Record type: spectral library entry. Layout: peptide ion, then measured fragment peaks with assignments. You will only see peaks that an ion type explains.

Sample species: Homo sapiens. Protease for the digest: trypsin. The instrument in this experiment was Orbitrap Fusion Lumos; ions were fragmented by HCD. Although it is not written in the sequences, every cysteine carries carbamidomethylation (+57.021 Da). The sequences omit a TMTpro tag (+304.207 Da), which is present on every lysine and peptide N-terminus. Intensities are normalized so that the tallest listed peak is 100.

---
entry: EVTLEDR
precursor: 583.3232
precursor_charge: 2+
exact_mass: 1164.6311
mz_values: [157.11,158.09,175.12,273.12,290.15,305.21,402.16,406.26,419.19,434.26,515.25,532.27,533.33,574.32,616.36,633.32,634.37,719.46,729.45,732.39,747.46,876.50,991.52]
intensity_values: [2.4,9.7,100.0,10.2,53.9,10.5,2.9,4.4,2.7,30.8,2.7,3.4,16.5,7.6,7.5,7.5,25.0,2.7,4.2,23.1,16.4,22.6,23.0]
assignment: ["y1-H2O","y1-NH3","y1","y2-NH3","y2","whole tag","y3-NH3","a1","y3","b1","y4-NH3","y4","b2","parent-H2O(2+)","b3-H2O","y5","b3","a4","b4-H2O","y6","b4","b5","b6"]
Assignment confidence: confident

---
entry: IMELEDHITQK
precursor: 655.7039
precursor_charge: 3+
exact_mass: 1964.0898
mz_values: [110.07,305.21,390.30,418.30,451.32,465.79,549.34,562.35,579.38,586.80,643.34,663.40,678.38,680.43,684.86,685.36,791.47,793.51,920.51,1035.53,1172.59]
intensity_values: [81.6,10.7,5.5,22.8,47.1,5.5,12.3,10.4,24.0,38.2,4.7,5.1,33.2,100.0,4.7,5.9,17.3,23.2,18.2,93.6,9.1]
assignment: ["imm H","whole tag","a1","b1","y1","y5(2+)","b2","y2-NH3","y2","b7(2+)","b8(2+)","y3-NH3","b3","y3","b9-H2O(2+)","b9-H2O(2+) M+1","b4","y4","b5","b6","b7"]
Assignment confidence: confident

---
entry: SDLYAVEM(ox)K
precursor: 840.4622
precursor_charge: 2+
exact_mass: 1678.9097
mz_values: [305.21,364.25,392.25,451.32,507.27,534.36,592.36,598.36,620.36,663.40,727.40,755.43,762.47,783.42,808.46,826.46,831.46,833.50,836.44,854.46,897.50,925.53,953.53,996.57,1054.57,1060.57,1082.57,1109.65,1165.60,1173.65,1224.68,1229.61,1288.67]
intensity_values: [5.9,1.3,4.8,9.9,22.0,10.5,2.7,2.9,13.2,14.2,5.3,7.4,9.3,19.1,100.0,6.8,2.6,10.3,1.2,26.5,5.9,5.1,22.7,6.9,3.0,3.1,17.4,7.4,4.2,3.3,2.6,1.3,1.4]
assignment: ["whole tag","a1","b1","y1","b2","y2-CH4SO","a3","y2","b3","y3-CH4SO","y3","a4","y4-CH4SO","b4","y4-H2O","y4","parent-H2O(2+)","y5-CH4SO","b5-H2O","b5","y5","a6","b6","y6-CH4SO","a7","y6","b7","y7-CH4SO","b8-CH4SO","y7","y8-CH4SO","b8","y8"]
Assignment confidence: confident